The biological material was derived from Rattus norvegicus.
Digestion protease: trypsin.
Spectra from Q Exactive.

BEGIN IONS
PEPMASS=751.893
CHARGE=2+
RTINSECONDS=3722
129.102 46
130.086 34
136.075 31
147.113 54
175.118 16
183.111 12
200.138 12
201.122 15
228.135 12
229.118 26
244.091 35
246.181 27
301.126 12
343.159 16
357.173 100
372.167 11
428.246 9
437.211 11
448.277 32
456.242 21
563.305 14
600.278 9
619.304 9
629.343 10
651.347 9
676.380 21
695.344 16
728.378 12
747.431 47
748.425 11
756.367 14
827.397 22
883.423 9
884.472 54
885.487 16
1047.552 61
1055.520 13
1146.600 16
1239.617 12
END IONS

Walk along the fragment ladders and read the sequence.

For the precursor at m/z 751.893 in charge state 2+, the neutral mass is 1501.771 Da.

y series, read from the C-terminus, starting from water plus a proton (19.018):
y1 147.113: +128.095 = K
y2 246.181: +99.068 = V
y4 448.277: +202.096 = perhaps A + M, or T + T (order unknown)
y5 563.305: +115.028 = D
y6 676.380: +113.075 = L/I
y7 747.431: +71.051 = A
y8 884.472: +137.041 = H
y9 1047.552: +163.080 = Y
Last y ion to MH+: 455.23 = an unresolved gap

b ions: N-terminus first, starting mass one proton (1.007):
b2 229.118: +228.111 = perhaps D + L/I, or E + V, or M + P (order unknown)
b3 357.173: +128.055 = Q
b4 456.242: +99.069 = V
b5 619.304: +163.062 = Y
b6 756.367: +137.063 = H
b7 827.397: +71.030 = A
b9 1055.520: +228.123 = perhaps D + L/I, or E + V (order unknown)

These steps get as far as [228.111 Da]QVYHALD[202.096 Da]VK, leaving the gaps open. Leu and Ile weigh the same, so both are written L.

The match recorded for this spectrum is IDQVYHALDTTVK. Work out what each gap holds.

- ID: calculated 228.111, observed 228.111
- TT: calculated 202.095, observed 202.096
Total: 1501.778 Da calculated, 1501.771 Da from the precursor.

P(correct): 99%
Peaks accounted for:
- 147.113: y1
- 246.181: y2
- 448.277: y4
- 563.305: y5
- 676.380: y6
- 747.431: y7
- 884.472: y8
- 1047.552: y9
- 1146.600: y10
- 695.344: y12 2+
- 229.118: b2
- 357.173: b3
- 456.242: b4
- 619.304: b5
- 756.367: b6
- 827.397: b7
- 1055.520: b9
- 129.102: y1-H2O
- 130.086: y1-NH3
- 1239.617: b11-H2O
- 201.122: a2
- 200.138: internal-QV-CO
- 228.135: internal-QV
- 244.091: internal-DQ
- 343.159: internal-DQV
- 372.167: internal-YHA
- 437.211: internal-HALD
- 136.075: immonium Y